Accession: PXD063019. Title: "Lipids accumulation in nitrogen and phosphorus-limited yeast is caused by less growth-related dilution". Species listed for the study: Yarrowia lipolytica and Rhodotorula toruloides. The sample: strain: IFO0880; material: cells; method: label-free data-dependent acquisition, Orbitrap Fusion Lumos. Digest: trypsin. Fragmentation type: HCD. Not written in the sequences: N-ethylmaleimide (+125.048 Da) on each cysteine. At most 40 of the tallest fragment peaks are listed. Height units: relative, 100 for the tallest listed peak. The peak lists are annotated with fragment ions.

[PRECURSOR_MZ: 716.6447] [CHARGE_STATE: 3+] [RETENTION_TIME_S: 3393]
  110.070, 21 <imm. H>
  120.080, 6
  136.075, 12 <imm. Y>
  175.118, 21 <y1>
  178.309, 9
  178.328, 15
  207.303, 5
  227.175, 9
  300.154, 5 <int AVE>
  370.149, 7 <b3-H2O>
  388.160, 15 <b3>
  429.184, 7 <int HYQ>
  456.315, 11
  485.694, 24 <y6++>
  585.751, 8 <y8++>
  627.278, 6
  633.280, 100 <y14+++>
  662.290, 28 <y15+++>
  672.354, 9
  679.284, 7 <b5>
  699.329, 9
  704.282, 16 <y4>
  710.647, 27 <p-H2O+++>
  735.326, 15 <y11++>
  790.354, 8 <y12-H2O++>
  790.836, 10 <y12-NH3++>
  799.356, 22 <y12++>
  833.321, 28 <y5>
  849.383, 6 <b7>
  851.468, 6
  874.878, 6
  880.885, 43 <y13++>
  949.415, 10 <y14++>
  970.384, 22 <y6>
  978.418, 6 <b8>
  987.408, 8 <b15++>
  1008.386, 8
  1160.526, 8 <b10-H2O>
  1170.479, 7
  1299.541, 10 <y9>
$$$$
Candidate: YSHYQAVESLHEWCDR - 0.99
Mods: only the fixed ones; Molecular formula: C95H130N26O30S; Precursor mass error: -2.1 ppm; Bond coverage: 11 of 15; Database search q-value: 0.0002; Observed mass: 2146.912 Da; Residues whose order the peaks leave open: A6-V7, S9-L10, W13-D15